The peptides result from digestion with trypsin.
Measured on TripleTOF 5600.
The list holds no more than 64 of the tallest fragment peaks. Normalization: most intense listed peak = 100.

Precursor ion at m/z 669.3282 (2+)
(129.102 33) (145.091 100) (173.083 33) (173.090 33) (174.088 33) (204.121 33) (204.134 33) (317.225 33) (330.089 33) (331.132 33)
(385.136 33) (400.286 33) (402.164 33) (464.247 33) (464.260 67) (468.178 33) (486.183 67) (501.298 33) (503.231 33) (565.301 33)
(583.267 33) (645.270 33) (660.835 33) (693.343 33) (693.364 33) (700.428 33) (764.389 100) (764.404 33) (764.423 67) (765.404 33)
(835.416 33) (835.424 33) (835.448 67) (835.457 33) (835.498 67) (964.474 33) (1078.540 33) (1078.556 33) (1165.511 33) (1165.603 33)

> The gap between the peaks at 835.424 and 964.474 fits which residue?
It works out to 129.050, which fits glutamate (E) (residue mass 129.043).

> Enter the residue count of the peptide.
The peptide is 13 residues long.

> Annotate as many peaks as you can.
204.134 is y2 | 464.260 is y4 | 565.301 is y5 | 693.364 is y6 | 764.404 is y7 | 835.424 is y8 | 964.474 is y9 | 1078.540 is y10 | 173.090 is b2 | 129.102 is y1-H2O | 486.183 is b5-NH3 | 402.164 is int ASNE | 765.404 is y7 isotope

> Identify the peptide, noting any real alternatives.
* TASNEAAQTM[+15.9949]IGK 99%

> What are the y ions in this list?
y2, y4, y5, y6, y7, y8, y9 and y10.

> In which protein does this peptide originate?
eIF-4F 25 kDa subunit (CHLRE_03g199900v5, A8IXR5), residues 156 to 168.

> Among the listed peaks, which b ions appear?
b2.